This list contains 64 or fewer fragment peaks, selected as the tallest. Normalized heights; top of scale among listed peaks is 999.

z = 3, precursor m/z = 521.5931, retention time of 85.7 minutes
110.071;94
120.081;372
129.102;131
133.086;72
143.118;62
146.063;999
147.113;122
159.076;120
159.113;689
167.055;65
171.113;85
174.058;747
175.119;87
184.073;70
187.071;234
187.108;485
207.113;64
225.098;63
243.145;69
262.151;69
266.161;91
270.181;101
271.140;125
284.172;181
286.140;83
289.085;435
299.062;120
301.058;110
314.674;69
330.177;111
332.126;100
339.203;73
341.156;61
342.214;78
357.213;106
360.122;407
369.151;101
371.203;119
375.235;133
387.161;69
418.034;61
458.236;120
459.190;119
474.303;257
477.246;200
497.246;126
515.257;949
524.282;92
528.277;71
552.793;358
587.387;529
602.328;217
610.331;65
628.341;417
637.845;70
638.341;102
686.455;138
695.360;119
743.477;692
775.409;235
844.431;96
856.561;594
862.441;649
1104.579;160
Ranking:
1) [+42.0106]-MDAVK[+114.0429]SFLGSSHK, 99%
Modifications: acetylation on the N-terminus and a diglycine remnant of ubiquitin on K5 | Molecular formula: C67H107N19O22S | Theoretical neutral mass: 1561.7559 Da | Error: +1.0 ppm | Share of listed intensity explained: 64%
Ion assignments: y1 at 147.11; y2 at 284.17; y3 at 371.20; y4 at 458.24; y5 at 515.26; y6 at 628.34; y6(2+) at 314.67; y7 at 775.41; y8 at 862.44; y9 at 1104.58; y9(2+) at 552.79; y10(2+) at 602.33; y11(2+) at 637.85; y12(2+) at 695.36; b1 at 174.06; b2 at 289.09; b3 at 360.12; b4 at 459.19; y1-H2O at 129.10; y2-H2O at 266.16; y5-H2O at 497.25; y6-H2O at 610.33; y8-H2O at 844.43; a1 at 146.06; a3 at 332.13; int(AV-CO) at 143.12; int(DA-CO) at 159.08; int(AV) at 171.11; int(DA) at 187.07; int(SH) at 225.10; int(DAV) at 286.14; int(K[+114.0429]S) at 330.18; int(VK[+114.0429]) at 342.21; int(GSSH) at 369.15; int(K[+114.0429]SF) at 477.25; int(DAVK[+114.0429]) at 528.28; immonium H at 110.07; immonium F at 120.08; y11(2+) iso1 at 638.34

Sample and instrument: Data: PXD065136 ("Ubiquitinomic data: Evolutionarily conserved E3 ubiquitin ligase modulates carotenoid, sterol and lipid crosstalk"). Derived from Phaffia rhodozyma. Experimental condition: strain: CBS 6938; genotype: wild type; material: cells; time: 12 h culture; extract: K-ε-GG ubiquitin remnant peptide enrichment. For digestion, trypsin was used. Mass spectrometer: Q Exactive HF-X. Fragmentation method: HCD.